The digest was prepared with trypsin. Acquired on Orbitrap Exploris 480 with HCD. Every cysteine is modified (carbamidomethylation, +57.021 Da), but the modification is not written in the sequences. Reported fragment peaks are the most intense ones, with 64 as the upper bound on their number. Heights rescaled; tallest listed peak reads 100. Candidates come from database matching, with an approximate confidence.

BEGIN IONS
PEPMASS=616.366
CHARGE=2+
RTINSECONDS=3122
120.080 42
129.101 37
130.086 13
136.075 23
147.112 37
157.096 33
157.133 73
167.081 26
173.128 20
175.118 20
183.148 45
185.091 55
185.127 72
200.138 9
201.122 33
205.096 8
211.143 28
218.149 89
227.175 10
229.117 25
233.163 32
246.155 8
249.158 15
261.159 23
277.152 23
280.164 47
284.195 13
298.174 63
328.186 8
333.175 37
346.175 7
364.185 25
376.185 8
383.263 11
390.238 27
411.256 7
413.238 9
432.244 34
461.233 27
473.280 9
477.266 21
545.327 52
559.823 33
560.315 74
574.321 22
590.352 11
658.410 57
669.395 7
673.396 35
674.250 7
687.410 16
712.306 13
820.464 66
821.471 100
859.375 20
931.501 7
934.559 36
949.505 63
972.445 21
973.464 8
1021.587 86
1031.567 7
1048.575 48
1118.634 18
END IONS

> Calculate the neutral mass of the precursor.
1230.717 Da, the result of (m/z minus 1.00728) times 2.

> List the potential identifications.
LPSLYILVDAK, 99%

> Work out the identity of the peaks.
  129.101 y1-H2O
  130.086 y1-NH3
  136.075 imm(Y)
  147.112 y1
  157.096 internal PS-CO
  167.081 internal PS-H2O
  183.148 a2
  185.091 internal PS
  200.138 y2-H2O
  201.122 y2-NH3
  211.143 b2
  218.149 y2
  227.175 internal IL
  249.158 internal LY-CO
  277.152 internal LY
  280.164 b3-H2O
  298.174 b3
  328.186 internal LVD
  333.175 y3
  346.175 internal SLY-H2O
  364.185 internal SLY
  383.263 a4
  390.238 internal LYI
  411.256 b4
  432.244 y4
  461.233 internal PSLY
  477.266 internal SLYI
  545.327 y5
  559.823 y10^2
  574.321 b5
  658.410 y6
  669.395 b6-H2O
  687.410 b6
  821.471 y7
  934.559 y8
  1021.587 y9
  1118.634 y10

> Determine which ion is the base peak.
m/z 821.471 represents y7, namely the last 7 residues (YILVDAK), charge 1+.

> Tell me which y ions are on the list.
y1, y2, y3, y4, y5, y6, y7, y8, y9 and y10.

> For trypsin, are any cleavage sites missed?
No.

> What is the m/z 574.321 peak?
Peak at m/z 574.321, assigned b5: the first 5 residues (LPSLY), charge 1+.